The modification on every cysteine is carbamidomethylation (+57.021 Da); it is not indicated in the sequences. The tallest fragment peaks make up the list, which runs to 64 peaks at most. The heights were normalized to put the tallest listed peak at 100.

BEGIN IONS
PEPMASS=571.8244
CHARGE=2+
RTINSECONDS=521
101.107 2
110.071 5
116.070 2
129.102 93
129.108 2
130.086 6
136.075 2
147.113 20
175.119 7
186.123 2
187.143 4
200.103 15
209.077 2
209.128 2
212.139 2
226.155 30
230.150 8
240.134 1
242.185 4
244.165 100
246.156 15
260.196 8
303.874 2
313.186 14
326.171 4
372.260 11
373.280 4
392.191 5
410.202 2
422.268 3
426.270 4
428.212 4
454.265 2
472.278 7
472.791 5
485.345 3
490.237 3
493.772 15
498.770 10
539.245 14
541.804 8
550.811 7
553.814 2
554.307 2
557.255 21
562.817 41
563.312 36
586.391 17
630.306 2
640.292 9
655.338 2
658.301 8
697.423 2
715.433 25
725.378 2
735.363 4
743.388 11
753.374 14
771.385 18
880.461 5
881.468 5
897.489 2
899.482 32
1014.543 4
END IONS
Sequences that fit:
1. (-17.03)-QSTKETLKPK | high
Mods: cyclisation to pyroglutamate on the N-terminus
Formula: C50H87N13O17
Explained intensity: 78%
Bond coverage: 8 of 9
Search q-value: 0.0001
Organism: Homo sapiens
Neutral mass: 1141.634 Da
Order not shown by the fragments: Q1-S2
Peaks accounted for: 147.113 [y1 +K] | 244.165 [y2 +P] | 372.260 [y3 +K] | 485.345 [y4 +L] | 586.391 [y5 +T] | 715.433 [y6 +E] | 422.268 [y7++ +K] | 472.791 [y8++ +T] | 428.212 [b4] | 557.255 [b5 +E] | 658.301 [b6 +T] | 771.385 [b7 +L] | 899.482 [b8 +K] | 498.770 [b9++ +P] | 129.102 [y1-H2O] | 130.086 [y1-NH3] | 226.155 [y2-H2O] | 697.423 [y6-H2O] | 410.202 [b4-H2O] | 539.245 [b5-H2O] | 640.292 [b6-H2O] | 753.374 [b7-H2O] | 881.468 [b8-H2O] | 630.306 [a6] | 743.388 [a7] | 562.817 [parent-H2O++] | 563.312 [parent-NH3++] | 212.139 [internal-TK-H2O] | 230.150 [internal-TK] | 242.185 [internal-LK] | 472.278 [internal-KETL] | 101.107 [K immonium]

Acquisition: Species of origin: Homo sapiens. Sample details: material: right atrium biopsy; clinical group: mitral valve regurgitation; fraction: 9. The proteins underwent trypsin digestion. For these measurements the instrument was Q Exactive and fragmentation was done by HCD.